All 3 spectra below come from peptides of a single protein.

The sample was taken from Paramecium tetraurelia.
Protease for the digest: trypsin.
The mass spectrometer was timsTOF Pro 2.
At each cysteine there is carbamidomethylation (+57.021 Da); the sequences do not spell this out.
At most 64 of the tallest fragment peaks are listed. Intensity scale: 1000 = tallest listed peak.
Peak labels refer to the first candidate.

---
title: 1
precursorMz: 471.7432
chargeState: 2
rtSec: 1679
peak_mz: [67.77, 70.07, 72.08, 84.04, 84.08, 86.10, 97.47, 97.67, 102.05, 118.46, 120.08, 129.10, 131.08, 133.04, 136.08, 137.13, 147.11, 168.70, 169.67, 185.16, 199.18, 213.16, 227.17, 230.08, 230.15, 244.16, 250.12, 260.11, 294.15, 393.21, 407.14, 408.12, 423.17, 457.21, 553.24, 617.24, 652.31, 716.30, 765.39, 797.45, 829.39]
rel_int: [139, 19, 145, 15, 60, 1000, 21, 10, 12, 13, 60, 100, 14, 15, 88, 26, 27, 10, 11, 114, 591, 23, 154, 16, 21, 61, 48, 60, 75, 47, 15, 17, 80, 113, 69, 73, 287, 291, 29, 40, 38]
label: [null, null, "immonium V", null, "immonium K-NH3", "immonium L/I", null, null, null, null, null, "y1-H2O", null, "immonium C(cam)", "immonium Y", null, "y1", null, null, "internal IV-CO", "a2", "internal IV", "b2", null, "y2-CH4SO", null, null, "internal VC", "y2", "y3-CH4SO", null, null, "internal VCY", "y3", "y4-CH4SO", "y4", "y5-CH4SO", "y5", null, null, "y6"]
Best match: IIVCYM(ox)K
Estimated probability: 0.99

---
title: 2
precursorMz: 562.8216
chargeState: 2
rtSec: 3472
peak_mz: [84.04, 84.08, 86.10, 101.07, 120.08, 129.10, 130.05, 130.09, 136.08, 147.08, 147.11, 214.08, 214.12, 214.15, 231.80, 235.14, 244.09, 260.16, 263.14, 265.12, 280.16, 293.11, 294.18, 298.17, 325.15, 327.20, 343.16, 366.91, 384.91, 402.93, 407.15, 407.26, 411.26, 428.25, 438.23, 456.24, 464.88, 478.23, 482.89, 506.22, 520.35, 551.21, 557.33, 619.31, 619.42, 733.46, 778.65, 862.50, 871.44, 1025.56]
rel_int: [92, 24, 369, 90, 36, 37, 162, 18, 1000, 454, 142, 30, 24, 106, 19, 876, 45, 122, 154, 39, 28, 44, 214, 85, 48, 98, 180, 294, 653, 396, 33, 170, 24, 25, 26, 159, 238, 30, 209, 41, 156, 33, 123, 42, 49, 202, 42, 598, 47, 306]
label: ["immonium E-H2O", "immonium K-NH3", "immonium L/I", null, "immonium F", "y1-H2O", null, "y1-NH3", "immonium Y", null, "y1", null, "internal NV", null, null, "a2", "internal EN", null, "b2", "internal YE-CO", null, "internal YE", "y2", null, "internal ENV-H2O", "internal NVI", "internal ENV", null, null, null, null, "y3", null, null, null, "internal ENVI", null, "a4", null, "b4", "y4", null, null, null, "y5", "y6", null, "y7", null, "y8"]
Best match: VYENVIIFK
Estimated probability: 0.99

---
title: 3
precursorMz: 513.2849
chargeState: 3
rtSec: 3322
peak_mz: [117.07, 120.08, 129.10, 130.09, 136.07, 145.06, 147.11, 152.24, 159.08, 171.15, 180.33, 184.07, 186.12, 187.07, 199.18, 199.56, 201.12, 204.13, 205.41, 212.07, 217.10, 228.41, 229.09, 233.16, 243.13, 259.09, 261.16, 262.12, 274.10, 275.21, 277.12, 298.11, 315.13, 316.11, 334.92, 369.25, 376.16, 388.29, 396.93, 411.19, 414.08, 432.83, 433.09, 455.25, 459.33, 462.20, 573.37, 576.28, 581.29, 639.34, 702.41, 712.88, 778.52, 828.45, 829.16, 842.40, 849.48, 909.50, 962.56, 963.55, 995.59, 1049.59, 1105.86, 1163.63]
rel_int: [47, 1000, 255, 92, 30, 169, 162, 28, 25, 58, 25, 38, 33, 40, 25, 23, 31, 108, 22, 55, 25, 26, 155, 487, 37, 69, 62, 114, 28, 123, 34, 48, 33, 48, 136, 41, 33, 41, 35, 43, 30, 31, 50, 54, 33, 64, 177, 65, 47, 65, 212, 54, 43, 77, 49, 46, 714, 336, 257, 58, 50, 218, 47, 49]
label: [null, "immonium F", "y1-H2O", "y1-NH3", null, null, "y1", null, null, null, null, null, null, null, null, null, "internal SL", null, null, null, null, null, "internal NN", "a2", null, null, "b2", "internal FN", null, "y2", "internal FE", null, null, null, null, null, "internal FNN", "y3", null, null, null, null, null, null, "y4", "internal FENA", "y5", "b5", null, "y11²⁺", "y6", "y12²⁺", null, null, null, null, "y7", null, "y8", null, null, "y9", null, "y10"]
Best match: LFNNSLFENAIKK
Estimated probability: 0.99

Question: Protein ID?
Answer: BDBT FKBP like N-terminal domain-containing protein (GSPATT00002579001, A0DQ62).

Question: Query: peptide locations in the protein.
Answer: VYENVIIFK (21-29), LFNNSLFENAIKK (184-196), IIVCYMK (269-275).

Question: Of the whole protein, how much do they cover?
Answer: Coverage = 29/318 residues = 9%.